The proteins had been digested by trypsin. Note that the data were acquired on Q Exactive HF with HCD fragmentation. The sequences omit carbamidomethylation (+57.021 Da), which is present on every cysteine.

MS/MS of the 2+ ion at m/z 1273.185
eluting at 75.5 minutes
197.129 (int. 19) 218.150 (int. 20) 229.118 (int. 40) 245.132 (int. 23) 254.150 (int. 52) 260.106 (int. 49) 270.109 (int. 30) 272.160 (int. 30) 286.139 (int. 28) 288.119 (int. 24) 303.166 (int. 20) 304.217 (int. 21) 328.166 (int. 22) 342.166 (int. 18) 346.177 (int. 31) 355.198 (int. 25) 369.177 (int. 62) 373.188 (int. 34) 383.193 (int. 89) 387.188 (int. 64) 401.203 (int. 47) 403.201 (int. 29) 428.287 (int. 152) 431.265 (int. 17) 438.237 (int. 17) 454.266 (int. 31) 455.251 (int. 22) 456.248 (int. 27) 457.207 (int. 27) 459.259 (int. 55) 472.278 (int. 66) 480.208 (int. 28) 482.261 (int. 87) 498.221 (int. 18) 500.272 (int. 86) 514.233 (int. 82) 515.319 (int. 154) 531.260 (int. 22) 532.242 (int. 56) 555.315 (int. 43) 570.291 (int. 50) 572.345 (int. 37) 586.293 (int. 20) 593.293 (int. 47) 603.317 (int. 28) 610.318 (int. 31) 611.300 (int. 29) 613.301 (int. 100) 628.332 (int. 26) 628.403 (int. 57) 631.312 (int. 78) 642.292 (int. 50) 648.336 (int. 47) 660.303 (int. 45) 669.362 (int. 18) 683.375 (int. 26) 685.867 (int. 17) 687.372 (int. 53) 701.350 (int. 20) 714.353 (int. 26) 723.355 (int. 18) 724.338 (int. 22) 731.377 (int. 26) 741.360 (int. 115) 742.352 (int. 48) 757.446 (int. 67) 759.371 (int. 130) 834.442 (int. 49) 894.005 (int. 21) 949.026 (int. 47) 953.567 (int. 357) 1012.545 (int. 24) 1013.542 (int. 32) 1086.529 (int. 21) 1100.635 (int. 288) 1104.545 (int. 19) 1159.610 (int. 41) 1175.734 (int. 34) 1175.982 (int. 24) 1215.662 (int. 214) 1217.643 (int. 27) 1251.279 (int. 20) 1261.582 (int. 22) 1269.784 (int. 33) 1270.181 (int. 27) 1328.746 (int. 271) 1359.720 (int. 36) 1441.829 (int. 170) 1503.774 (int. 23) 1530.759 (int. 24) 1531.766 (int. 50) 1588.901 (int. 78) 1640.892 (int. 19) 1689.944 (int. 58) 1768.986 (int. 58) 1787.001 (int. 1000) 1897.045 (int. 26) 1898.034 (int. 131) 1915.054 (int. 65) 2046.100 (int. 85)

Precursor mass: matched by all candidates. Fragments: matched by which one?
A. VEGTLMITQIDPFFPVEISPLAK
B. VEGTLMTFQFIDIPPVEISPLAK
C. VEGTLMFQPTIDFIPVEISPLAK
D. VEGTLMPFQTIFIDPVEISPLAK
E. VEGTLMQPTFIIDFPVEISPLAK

Answer: E
Compare the matched b and y ions: 14 for A, 13 for B, 17 for C, 17 for D and 23 for E.

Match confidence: 0.99
Assignments:
mz,ion
1787.001,y(16)
953.567,y(9)
1100.635,y(10)
1328.746,y(12)
1215.662,y(11)
1441.829,y(13)
515.319,y(5)
428.287,y(4)
1898.034,y(17)-NH3
759.371,b(7)
741.360,b(7)-H2O
613.301,b(6)-H2O
482.261,b(5)-H2O
500.272,b(5)
2046.100,y(18)
1588.901,y(14)
631.312,b(6)
757.446,y(7)
472.278,a(5)
1915.054,y(17)
387.188,b(4)
369.177,b(4)-H2O
1768.986,y(16)-H2O
1689.944,y(15)
628.403,y(6)
459.259,internal PTFI
687.372,internal PTFIID
254.150,internal GTL-H2O
260.106,internal MQ
742.352,b(7)-NH3
401.203,internal EGTL
949.026,y(17)-H2O++
229.118,b(2)
572.345,internal PTFII
373.188,internal LMQ
346.177,internal TLM
272.160,internal GTL
270.109,internal EGT-H2O
403.201,internal GTLM
603.317,a(6)
286.139,b(3)
1897.045,y(17)-H2O
731.377,a(7)
288.119,internal EGT
245.132,internal LM
894.005,y(16)++
1086.529,b(10)-H2O
218.150,y(2)
197.129,internal PV
1104.545,b(10)